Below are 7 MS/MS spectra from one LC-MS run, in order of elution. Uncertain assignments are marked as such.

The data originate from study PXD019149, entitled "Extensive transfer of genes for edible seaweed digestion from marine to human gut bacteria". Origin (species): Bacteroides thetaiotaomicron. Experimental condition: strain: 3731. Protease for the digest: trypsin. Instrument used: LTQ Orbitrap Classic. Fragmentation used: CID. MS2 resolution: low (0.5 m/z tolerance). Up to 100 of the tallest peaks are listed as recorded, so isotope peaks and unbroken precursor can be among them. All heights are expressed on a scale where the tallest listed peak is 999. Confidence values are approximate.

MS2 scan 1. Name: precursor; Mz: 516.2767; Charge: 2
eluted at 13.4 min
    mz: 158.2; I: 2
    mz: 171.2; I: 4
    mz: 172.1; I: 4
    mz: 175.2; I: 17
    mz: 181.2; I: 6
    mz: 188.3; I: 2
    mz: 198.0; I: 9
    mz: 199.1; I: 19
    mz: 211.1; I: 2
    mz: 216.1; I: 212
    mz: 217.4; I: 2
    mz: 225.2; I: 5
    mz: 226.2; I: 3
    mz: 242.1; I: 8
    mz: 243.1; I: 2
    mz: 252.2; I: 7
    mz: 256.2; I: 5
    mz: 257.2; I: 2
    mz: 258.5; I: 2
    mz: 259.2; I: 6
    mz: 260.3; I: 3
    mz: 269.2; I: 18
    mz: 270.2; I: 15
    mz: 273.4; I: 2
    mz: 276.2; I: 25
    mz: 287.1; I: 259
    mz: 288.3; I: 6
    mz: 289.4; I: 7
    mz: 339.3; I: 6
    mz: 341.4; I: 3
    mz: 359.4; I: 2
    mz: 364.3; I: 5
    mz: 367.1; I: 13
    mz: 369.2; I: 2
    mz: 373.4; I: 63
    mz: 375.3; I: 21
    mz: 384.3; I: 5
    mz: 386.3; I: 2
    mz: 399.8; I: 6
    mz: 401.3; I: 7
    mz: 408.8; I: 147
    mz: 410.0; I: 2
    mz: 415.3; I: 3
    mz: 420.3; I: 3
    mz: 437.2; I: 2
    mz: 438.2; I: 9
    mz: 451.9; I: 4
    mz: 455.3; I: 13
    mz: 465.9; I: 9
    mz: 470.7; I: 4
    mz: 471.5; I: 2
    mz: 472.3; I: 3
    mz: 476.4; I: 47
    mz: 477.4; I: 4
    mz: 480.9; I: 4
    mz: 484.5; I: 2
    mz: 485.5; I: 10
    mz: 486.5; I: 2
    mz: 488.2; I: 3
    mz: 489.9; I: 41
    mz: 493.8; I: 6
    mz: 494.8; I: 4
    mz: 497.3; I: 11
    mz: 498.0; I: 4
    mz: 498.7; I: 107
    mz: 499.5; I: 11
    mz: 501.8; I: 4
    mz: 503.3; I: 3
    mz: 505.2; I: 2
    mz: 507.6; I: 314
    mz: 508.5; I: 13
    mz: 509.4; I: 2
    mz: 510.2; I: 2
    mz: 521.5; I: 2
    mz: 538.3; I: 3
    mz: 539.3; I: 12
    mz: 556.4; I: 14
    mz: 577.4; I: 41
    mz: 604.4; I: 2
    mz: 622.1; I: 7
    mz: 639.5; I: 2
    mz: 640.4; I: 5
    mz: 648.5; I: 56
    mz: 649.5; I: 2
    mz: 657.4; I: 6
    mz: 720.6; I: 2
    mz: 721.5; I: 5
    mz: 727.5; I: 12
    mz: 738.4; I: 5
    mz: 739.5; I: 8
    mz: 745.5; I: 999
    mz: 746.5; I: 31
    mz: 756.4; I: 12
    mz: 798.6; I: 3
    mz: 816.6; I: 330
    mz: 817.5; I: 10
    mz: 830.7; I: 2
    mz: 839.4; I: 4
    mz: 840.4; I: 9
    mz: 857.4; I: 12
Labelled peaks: 745.5 y7, 816.6 y8, 507.6 parent-H2O 2+, 287.1 b3, 216.1 b2, 408.8 y8 2+, 373.4 y7 2+, 648.5 y6, 476.4 y4, 577.4 y5, 746.5 y7 isotope, 276.2 y2, 375.3 y3, 817.5 y8 isotope, 477.4 y4 isotope, 649.5 y6 isotope
Best candidate: TNAPATTVTR, probability 99%
PTMs: none
Calculated monoisotopic mass: 1030.5407 Da
Residues whose order the peaks leave open: T1-N2, T9-R10

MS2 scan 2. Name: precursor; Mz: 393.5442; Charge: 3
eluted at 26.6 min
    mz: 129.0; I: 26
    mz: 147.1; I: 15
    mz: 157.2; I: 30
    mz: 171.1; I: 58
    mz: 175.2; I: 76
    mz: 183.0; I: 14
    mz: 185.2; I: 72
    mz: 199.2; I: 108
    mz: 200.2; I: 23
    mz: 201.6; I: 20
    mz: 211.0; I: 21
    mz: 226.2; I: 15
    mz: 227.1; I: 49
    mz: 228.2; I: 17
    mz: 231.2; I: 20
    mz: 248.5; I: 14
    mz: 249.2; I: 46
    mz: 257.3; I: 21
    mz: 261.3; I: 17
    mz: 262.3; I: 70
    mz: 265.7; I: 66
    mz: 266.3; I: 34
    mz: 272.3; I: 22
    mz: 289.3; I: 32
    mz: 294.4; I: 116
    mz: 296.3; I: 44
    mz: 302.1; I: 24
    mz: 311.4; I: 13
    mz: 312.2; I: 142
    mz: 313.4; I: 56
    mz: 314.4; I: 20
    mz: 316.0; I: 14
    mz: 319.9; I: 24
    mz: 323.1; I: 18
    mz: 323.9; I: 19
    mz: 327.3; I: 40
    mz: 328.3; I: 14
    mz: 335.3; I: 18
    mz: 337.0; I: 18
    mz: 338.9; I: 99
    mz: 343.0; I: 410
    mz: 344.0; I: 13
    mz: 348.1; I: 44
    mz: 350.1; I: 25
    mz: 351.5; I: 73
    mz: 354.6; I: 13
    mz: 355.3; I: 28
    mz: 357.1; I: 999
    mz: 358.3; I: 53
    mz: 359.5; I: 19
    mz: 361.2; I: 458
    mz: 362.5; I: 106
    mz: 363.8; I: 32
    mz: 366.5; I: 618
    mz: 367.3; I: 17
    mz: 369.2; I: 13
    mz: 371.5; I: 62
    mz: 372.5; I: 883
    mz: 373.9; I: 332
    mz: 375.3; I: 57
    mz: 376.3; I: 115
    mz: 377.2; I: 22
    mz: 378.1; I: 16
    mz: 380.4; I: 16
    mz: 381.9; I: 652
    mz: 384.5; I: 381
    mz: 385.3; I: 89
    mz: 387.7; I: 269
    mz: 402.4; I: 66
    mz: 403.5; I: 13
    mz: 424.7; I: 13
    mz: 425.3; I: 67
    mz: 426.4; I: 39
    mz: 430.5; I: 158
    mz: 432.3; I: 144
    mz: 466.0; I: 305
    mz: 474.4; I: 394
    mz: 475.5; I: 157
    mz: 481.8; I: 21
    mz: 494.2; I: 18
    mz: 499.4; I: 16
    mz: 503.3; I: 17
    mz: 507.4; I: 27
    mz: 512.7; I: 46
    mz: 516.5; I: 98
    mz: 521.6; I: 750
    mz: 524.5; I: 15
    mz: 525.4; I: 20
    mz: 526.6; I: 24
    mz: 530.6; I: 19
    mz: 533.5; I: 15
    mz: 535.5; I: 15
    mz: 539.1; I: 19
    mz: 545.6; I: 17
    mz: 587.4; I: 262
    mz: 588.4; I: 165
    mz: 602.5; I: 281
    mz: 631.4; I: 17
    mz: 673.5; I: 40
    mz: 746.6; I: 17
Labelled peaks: 373.9 y6 2+, 466.0 y8 2+, 387.7 parent-H2O 3+, 430.5 y7 2+, 516.5 y9 2+, 175.2 y1, 249.2 b2, 289.3 y2
Best candidate: M[+15.9949]TAITDKLNR, probability 90%
PTMs: oxidation on M1
Calculated monoisotopic mass: 1177.6125 Da
Residues whose order the peaks leave open: T5-L8

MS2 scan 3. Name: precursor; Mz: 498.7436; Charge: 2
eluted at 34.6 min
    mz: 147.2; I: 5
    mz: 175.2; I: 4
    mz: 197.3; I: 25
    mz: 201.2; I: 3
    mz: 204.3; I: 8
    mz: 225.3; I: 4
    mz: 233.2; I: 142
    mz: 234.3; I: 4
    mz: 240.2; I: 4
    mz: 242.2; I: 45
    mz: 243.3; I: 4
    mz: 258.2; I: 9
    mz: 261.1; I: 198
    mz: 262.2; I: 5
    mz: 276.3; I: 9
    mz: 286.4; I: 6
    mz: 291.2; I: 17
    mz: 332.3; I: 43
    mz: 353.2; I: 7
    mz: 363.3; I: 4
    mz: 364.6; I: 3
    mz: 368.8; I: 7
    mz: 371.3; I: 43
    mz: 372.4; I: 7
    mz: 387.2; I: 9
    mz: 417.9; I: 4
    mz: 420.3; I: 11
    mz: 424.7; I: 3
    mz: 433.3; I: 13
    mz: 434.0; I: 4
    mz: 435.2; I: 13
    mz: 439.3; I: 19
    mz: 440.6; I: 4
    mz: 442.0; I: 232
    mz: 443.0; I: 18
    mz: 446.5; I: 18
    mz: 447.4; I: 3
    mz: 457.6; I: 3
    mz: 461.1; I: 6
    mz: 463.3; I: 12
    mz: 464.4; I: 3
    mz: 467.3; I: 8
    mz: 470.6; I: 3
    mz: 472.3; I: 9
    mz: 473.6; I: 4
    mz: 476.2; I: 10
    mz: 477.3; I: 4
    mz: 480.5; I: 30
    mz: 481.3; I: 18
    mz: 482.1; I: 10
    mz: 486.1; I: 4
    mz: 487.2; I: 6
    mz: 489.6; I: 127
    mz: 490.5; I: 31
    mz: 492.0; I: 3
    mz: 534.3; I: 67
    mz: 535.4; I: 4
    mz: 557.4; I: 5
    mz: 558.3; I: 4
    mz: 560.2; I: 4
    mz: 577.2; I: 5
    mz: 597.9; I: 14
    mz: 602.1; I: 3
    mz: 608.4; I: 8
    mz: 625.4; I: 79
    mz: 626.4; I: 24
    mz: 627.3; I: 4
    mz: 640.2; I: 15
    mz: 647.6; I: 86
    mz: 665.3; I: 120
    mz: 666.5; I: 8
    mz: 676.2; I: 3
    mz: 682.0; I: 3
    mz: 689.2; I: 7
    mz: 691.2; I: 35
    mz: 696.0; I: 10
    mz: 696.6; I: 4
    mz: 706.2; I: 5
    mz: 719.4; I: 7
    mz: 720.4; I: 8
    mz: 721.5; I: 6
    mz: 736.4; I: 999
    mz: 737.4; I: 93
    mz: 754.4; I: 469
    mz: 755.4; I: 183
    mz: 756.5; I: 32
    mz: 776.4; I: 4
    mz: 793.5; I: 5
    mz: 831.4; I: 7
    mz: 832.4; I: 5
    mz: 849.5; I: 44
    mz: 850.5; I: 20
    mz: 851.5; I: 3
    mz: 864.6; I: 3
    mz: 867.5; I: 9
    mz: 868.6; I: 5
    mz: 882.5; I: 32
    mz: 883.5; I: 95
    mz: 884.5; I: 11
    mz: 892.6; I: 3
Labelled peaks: 736.4 y7, 261.1 b2, 233.2 a2, 489.6 parent-H2O 2+, 665.3 y6, 883.5 y8, 737.4 y7 isotope, 534.3 y5, 332.3 b3, 884.5 y8 isotope, 666.5 y6 isotope, 535.4 y5 isotope
Best candidate: IFAMNESGK, probability 99%
PTMs: none
Calculated monoisotopic mass: 995.4746 Da
Residues whose order the peaks leave open: N5-K9

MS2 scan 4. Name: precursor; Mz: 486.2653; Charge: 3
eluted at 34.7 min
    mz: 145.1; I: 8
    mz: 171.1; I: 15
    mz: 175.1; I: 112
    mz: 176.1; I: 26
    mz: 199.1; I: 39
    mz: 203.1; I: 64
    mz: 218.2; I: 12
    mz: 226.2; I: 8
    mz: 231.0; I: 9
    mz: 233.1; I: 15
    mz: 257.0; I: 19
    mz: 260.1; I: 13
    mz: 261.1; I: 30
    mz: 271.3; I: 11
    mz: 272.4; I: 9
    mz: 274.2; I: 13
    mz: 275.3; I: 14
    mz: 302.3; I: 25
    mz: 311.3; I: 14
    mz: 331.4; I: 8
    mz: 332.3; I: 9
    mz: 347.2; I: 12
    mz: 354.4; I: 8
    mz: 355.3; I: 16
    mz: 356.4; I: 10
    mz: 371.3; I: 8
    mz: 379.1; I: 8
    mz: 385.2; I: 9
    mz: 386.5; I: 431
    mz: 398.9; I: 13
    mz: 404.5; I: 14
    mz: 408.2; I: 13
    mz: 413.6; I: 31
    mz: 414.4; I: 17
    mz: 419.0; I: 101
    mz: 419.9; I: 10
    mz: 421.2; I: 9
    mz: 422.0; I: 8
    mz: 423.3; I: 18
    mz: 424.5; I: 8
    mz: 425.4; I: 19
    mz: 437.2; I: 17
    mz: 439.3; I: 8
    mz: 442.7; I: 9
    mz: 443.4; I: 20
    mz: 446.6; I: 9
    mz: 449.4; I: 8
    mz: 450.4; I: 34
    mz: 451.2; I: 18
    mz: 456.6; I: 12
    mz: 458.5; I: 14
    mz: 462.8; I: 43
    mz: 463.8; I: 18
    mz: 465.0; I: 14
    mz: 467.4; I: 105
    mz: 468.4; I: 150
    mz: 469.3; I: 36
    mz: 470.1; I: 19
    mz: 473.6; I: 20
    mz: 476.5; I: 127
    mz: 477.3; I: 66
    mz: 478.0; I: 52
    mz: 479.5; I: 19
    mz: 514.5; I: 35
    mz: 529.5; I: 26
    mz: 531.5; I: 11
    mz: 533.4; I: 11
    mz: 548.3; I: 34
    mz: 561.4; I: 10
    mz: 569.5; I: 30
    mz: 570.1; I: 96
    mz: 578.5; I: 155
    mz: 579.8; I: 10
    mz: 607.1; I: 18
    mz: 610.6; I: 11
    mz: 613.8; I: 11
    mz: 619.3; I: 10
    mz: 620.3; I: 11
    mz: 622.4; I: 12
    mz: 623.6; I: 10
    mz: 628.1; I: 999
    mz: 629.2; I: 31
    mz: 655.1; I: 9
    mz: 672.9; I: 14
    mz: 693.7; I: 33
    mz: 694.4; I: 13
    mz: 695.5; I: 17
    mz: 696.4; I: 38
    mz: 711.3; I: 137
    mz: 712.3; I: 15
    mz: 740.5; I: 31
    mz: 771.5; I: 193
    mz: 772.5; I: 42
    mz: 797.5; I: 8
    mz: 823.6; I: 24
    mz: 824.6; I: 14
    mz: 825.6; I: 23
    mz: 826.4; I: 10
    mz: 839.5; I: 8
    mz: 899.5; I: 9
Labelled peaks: 628.1 y11 2+, 578.5 y10 2+, 175.1 a2, 419.0 y11 3+, 570.1 y10-NH3 2+, 203.1 b2, 462.8 y12 3+, 514.5 y9 2+, 450.4 y8 2+, 693.7 y12 2+, 569.5 y10-H2O 2+, 302.3 b3
Best candidate: AMVQKPLQDGLEK, probability 75%

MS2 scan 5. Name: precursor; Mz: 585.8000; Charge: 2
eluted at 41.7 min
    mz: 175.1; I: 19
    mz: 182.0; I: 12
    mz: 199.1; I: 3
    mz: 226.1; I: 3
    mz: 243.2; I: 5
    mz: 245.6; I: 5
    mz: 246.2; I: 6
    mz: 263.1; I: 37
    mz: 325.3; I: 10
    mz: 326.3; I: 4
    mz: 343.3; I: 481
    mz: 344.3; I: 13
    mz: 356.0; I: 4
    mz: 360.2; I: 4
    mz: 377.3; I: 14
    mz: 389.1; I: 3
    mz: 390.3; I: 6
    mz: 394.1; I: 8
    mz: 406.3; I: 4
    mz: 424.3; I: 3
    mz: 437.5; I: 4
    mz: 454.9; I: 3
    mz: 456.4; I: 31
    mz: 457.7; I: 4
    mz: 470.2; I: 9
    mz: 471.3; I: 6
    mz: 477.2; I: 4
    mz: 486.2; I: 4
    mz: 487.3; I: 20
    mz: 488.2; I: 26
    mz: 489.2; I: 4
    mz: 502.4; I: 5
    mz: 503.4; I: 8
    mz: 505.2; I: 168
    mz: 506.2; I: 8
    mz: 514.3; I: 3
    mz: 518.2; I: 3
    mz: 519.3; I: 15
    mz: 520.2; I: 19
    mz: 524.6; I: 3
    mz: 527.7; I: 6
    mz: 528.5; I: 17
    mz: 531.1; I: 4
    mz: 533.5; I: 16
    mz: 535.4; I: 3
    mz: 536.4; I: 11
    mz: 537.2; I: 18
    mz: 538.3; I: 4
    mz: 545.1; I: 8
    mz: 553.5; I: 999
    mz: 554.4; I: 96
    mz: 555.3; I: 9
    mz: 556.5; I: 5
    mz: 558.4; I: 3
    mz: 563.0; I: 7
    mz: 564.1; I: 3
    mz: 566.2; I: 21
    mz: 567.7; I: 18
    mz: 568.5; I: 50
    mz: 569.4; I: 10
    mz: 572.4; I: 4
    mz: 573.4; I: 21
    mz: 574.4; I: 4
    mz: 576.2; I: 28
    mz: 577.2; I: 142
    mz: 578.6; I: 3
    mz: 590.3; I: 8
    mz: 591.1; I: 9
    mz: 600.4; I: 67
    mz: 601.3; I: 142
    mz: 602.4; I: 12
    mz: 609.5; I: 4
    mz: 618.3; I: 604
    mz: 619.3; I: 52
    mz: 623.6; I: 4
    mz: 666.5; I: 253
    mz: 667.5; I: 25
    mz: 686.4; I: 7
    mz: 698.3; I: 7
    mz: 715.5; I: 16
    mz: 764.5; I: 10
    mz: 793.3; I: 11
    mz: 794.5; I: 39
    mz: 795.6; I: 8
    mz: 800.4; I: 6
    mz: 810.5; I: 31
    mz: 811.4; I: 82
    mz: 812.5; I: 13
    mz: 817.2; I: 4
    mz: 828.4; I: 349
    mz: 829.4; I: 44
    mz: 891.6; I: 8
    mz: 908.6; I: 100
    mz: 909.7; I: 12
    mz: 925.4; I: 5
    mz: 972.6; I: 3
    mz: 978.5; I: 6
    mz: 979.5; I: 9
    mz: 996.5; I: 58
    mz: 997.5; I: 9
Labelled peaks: 553.5 y5, 618.3 b5, 343.3 y3, 828.4 b7, 666.5 y6, 505.2 b4, 601.3 b5-NH3, 908.6 y8, 554.4 y5 isotope, 811.4 b7-NH3, 600.4 b5-H2O, 996.5 b9, 619.3 b5 isotope, 829.4 b7 isotope, 794.5 y7, 263.1 b2, 456.4 y4, 810.5 b7-H2O, 488.2 b4-NH3, 667.5 y6 isotope, 812.5 b7-NH3 isotope, 602.4 b5-NH3 isotope, 909.7 y8 isotope, 997.5 b9 isotope, 506.2 b4 isotope, 795.6 y7 isotope, 489.2 b4-NH3 isotope
Best candidate: DM[+15.9949]NQLPLPAR, probability 99%
PTMs: oxidation on M2
Calculated monoisotopic mass: 1169.5863 Da
Residues whose order the peaks leave open: D1-M2, P8-A9

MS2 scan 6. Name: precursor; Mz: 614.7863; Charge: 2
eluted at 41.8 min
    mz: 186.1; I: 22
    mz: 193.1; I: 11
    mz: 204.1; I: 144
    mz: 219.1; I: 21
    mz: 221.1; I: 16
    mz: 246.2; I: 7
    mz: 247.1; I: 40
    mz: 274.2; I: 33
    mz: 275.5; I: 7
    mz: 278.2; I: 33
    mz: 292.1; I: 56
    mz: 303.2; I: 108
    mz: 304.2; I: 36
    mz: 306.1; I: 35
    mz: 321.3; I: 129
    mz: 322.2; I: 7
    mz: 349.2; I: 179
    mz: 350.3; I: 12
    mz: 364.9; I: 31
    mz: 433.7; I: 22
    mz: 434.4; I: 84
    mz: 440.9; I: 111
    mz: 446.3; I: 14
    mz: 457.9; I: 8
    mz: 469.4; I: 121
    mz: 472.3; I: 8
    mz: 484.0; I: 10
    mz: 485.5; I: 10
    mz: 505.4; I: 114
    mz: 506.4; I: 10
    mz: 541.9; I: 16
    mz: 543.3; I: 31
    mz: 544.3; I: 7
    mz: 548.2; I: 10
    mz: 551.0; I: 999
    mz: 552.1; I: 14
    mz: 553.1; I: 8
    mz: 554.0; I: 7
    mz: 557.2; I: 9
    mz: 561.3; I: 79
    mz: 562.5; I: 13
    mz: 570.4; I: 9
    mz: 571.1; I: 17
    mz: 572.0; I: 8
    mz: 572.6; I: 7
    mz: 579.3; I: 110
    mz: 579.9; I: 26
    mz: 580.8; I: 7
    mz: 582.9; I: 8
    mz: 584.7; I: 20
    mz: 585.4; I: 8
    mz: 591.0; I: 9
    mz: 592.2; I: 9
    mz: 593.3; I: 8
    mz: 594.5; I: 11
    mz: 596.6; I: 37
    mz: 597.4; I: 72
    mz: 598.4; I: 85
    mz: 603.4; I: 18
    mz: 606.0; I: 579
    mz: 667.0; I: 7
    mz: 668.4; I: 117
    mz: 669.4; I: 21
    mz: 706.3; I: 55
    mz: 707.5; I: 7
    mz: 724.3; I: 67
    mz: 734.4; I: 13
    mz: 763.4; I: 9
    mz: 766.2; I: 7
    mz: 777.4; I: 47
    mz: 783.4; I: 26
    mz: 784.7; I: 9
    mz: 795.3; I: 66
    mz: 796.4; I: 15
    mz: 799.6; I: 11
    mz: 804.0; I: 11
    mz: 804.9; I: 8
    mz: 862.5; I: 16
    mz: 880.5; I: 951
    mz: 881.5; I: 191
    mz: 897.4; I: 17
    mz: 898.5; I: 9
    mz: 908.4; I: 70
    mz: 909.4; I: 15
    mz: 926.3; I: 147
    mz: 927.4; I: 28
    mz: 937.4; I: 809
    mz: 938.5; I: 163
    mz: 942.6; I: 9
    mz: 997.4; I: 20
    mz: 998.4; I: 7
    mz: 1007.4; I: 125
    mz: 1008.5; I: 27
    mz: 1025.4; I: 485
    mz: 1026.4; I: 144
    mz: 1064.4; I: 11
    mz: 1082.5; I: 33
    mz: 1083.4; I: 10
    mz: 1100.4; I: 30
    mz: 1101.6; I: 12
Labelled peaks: 551.0 y10 2+, 880.5 y8, 937.4 y9, 606.0 parent-H2O 2+, 1025.4 b10, 881.5 y8 isotope, 349.2 b4, 938.5 y9 isotope, 926.3 b9, 204.1 y2, 1026.4 b10 isotope, 321.3 a4, 1007.4 b10-H2O, 469.4 y9 2+, 668.4 y6, 505.4 y5, 440.9 y8 2+, 579.3 y11 2+, 303.2 y3, 434.4 y4, 561.3 b6, 908.4 b9-H2O, 724.3 b7, 795.3 b8, 292.1 b3, 706.3 b7-H2O, 777.4 b8-H2O, 274.2 b3-H2O, 543.3 b6-H2O, 1100.4 y10, 927.4 b9 isotope, 783.4 y7, 186.1 y2-H2O, 669.4 y6 isotope, 997.4 a10, 909.4 b9-H2O isotope, 796.4 b8 isotope, 350.3 b4 isotope, 506.4 y5 isotope, 544.3 b6-H2O isotope, 707.5 b7-H2O isotope
Best candidate: AGYGPDYAMVGK, probability 99%
PTMs: none
Calculated monoisotopic mass: 1227.5594 Da
Residues whose order the peaks leave open: G11-K12

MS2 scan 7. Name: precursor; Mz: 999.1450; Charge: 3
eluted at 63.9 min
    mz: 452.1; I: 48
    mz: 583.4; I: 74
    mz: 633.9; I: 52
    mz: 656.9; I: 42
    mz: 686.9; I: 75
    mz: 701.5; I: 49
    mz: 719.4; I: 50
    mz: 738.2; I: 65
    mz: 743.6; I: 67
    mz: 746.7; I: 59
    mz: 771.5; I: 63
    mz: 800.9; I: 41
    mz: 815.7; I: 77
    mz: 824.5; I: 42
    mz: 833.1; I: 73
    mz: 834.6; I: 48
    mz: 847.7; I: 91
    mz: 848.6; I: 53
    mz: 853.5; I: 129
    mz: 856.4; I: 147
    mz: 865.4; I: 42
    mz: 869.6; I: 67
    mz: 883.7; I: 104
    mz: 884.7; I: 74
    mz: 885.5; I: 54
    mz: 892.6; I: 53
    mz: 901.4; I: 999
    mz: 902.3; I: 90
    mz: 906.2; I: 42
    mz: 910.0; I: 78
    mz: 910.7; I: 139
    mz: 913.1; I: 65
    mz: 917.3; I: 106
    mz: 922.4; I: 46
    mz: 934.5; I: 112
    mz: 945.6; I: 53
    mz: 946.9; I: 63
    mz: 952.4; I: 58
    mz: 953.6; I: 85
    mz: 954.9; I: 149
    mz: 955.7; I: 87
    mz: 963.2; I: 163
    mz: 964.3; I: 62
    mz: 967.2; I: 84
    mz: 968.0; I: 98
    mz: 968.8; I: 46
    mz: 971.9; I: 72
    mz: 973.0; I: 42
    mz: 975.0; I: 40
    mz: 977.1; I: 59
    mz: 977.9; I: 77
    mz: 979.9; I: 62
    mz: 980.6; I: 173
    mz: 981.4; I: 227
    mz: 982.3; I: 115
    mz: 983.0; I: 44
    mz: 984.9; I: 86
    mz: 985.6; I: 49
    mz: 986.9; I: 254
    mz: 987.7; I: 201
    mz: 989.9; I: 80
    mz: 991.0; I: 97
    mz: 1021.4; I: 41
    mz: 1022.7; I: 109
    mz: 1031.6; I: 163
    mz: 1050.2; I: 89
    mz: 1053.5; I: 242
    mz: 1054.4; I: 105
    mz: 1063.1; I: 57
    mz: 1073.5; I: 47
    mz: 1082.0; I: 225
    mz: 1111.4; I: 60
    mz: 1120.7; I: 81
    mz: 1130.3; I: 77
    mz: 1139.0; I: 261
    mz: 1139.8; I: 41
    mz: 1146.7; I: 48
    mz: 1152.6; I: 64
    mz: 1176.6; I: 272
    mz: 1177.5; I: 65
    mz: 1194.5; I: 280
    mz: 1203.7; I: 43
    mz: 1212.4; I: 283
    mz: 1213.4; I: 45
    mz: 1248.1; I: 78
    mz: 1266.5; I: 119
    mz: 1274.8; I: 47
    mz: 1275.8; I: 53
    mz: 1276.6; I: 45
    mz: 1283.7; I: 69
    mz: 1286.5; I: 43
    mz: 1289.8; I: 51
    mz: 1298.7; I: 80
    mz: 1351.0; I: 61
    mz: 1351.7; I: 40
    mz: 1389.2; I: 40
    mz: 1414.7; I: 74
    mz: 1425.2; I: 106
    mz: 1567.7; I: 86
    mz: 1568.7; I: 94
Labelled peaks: 901.4 y19 2+, 1194.5 b11, 1176.6 b11-H2O, 1139.0 y23 2+, 1053.5 y10, 1082.0 y22 2+, 963.2 b20-H2O 2+, 1031.6 y21 2+ or b10, 856.4 b17-H2O 2+, 853.5 y8, 1266.5 y13, 934.5 b9, 1022.7 b21 2+ or y21-H2O 2+, 1425.2 b29 2+, 1054.4 y10 isotope, 1120.7 b23-H2O 2+, 1298.7 y26 2+, 1248.1 y25 2+, 738.2 y7, 1152.6 y11, 952.4 y9, 719.4 b7, 983.0 y20 2+, 824.5 y17 2+
Best candidate: ATVQTAFNTPYPGPNGIGGVTVDGNSSDMK, probability 99%
PTMs: none
Calculated monoisotopic mass: 2994.4029 Da
Residues whose order the peaks leave open: A1-Q4, A6-F7, P12-G13, P14-I17, G24-M29